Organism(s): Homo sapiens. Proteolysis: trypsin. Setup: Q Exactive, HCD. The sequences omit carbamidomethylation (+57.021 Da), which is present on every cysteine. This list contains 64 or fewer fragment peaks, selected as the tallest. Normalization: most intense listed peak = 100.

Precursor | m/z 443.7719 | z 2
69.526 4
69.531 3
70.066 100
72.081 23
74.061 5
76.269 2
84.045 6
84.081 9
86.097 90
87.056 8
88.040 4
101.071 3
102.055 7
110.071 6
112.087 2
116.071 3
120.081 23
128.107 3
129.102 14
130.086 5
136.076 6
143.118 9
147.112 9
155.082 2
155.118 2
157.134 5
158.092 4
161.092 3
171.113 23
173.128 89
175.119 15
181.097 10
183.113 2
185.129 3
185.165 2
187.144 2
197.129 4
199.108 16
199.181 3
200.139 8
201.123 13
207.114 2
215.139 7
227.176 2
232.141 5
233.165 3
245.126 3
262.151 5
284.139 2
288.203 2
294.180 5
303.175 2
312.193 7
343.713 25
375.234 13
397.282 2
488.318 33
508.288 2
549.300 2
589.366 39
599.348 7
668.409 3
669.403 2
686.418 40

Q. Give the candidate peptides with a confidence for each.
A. SIPTLISR
ID confidence: 0.99

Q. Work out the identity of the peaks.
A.
mz,ion
70.066,P immonium
86.097,L/I immonium
173.128,a2
686.418,y6
589.366,y5
488.318,y4
343.713,y6++
171.113,internal PT-CO
199.108,internal PT
175.119,y1
201.123,b2
375.234,y3
181.097,internal PT-H2O
215.139,internal TL
312.193,internal IPT
262.151,y2
74.061,T immonium
294.180,internal IPT-H2O
197.129,internal TL-H2O
158.092,y1-NH3
199.181,internal LI-CO
245.126,y2-NH3
668.409,y6-H2O
183.113,b2-H2O
227.176,internal LI
112.087,R-NH3 immonium
187.144,internal TL-CO